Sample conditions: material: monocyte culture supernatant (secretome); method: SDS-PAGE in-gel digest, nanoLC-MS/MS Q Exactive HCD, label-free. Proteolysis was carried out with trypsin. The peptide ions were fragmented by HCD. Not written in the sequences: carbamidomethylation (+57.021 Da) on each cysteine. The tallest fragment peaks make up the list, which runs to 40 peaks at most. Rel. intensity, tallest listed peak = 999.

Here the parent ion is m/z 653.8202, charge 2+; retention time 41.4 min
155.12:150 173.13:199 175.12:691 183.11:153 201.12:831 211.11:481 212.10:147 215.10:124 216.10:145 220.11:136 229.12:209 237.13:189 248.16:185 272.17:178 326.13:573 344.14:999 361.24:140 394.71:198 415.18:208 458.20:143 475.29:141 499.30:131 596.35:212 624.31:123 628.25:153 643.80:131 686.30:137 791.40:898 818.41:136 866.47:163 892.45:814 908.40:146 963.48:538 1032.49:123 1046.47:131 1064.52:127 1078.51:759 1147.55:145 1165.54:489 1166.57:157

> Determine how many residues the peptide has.
12 amino acid residues.

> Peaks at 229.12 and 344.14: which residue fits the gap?
The distance between the peaks is 115.02, which fits the residue mass of aspartate (D), 115.03.

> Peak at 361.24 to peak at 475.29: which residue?
The gap equals 114.05 and corresponds to asparagine (N), which has a residue mass of 114.04.

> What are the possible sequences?
[Acetyl]-VSDATGQMNLTK (near certain)

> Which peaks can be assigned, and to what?
mz,ion
344.14,b3
791.40,y7
201.12,a2
892.45,y8
1078.51,y10
326.13,b3-H2O
963.48,y9
1165.54,y11
211.11,b2-H2O
229.12,b2
415.18,b4
248.16,y2
475.29,y4
361.24,y3

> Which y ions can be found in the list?
y2, y3, y4, y7, y8, y9, y10 and y11.

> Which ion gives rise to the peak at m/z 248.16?
m/z 248.16 is y2: the last 2 residues (TK), charge 1+.